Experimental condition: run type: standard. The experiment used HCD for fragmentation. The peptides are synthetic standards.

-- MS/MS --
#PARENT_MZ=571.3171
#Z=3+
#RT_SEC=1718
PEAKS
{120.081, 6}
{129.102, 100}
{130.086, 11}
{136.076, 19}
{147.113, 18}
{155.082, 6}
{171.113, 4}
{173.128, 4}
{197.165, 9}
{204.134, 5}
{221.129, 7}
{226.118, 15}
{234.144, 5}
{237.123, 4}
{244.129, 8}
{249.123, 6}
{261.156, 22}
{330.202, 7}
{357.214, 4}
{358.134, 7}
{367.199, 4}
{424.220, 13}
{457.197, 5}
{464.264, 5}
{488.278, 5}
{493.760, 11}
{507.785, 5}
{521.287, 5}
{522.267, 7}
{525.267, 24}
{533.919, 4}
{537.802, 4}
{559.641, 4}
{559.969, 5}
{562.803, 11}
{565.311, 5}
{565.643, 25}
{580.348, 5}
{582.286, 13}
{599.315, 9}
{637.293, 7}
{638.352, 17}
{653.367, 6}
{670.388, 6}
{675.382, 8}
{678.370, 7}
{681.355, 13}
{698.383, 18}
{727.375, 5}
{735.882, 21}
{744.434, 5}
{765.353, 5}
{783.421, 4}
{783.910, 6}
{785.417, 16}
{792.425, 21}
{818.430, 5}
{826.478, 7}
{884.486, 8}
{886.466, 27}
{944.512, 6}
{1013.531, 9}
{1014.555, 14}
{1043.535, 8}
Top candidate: KIDNQVKTFITYNK (almost certain)
Modifications: none; Theoretical neutral mass: 1710.9305 Da; Backbone bonds with an ion: 12 of 13; Observed mass: 1710.929 Da; Stretches of unproven order: N4-Q5
What each peak is: y1 = 147.11; y2 = 261.16; y3 = 424.22; y4 = 525.27; y5 = 638.35; y6 = 785.42; y7 = 886.47; y8 = 1014.56; y8^2 = 507.79; y11^2 = 678.37; y12^2 = 735.88; y13^2 = 792.43; b3 = 357.21; b5 = 599.32; b6 = 698.38; b7 = 826.48; b8^2 = 464.26; b9^2 = 537.80; b13^2 = 783.42; y1-H2O = 129.10; y1-NH3 = 130.09; y2-NH3 = 244.13; y12-NH3^2 = 727.38; y13-NH3^2 = 783.91; b5-NH3 = 582.29; b6-NH3 = 681.36; a6 = 670.39; p-H2O^3 = 565.31; p-NH3^3 = 565.64; internal TF-CO = 221.13; internal TF = 249.12; internal DNQ = 358.13; Imm-F = 120.08; Imm-Y = 136.08